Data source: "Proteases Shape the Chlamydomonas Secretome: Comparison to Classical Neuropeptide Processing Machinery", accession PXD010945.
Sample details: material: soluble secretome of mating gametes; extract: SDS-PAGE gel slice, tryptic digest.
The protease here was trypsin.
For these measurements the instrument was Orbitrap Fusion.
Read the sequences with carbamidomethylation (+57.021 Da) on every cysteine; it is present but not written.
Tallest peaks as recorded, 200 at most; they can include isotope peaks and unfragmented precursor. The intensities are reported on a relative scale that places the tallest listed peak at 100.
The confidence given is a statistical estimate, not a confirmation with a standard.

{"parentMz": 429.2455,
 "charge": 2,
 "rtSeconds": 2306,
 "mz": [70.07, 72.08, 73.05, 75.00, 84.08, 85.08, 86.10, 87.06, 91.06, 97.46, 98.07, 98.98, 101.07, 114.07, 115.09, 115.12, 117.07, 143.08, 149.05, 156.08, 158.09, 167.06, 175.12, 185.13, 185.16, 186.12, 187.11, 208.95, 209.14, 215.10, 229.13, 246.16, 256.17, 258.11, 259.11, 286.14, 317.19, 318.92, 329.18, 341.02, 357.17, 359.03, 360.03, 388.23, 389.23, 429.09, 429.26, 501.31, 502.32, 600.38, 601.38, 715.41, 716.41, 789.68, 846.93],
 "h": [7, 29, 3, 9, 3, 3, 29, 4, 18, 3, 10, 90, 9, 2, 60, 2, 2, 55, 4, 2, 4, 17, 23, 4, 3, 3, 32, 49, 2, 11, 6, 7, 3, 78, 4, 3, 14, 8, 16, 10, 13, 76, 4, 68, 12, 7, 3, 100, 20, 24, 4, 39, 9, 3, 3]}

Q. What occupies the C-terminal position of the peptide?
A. Arginine, written R.

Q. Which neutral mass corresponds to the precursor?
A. 856.476 Da, calculated as (m/z − 1.00728) × 2.

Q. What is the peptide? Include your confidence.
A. AADVIAAAR
ID confidence: 99%

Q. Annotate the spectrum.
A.
72.08 → immonium V
86.10 → immonium L/I
115.09 → a2
143.08 → b2
158.09 → y1-NH3
175.12 → y1
185.13 → internal IA
187.11 → internal DV-CO
215.10 → internal DV
229.13 → y2-NH3
246.16 → y2
256.17 → internal IAA
258.11 → b3
259.11 → b3 iso1
286.14 → internal ADV
317.19 → y3
329.18 → a4
357.17 → b4
388.23 → y4
389.23 → y4 iso1
501.31 → y5
502.32 → y5 iso1
600.38 → y6
601.38 → y6 iso1
715.41 → y7
716.41 → y7 iso1

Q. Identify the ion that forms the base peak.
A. m/z 501.31 is y5: the last 5 residues (IAAAR), charge 1+.

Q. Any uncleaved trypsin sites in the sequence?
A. No site was missed.

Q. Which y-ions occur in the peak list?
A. y1, y2, y3, y4, y5, y6 and y7.

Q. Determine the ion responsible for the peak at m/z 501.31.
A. The peak at m/z 501.31 is y5: the last 5 residues (IAAAR), charge 1+.